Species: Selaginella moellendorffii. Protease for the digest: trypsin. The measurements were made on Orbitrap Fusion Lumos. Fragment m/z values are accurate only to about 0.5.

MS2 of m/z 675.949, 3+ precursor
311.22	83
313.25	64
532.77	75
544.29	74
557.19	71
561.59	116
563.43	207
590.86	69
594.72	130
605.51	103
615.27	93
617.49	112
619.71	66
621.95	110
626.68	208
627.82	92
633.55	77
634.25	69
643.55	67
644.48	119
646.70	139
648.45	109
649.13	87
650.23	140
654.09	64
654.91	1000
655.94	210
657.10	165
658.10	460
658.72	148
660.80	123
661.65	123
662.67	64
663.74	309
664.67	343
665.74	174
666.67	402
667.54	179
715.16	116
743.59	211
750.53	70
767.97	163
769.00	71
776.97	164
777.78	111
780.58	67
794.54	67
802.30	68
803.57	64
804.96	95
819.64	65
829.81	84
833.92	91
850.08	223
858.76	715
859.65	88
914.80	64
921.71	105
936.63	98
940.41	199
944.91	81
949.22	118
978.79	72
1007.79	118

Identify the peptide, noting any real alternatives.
{"M(+15.99)YYSNTEGGAWSTHYDK": "98%"}

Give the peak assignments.
y6 (750.53) | y9++ (532.77) | y10++ (561.59) | y14++ (776.97) | y15++ (858.76) | b2 (311.22) | y4-H2O (544.29)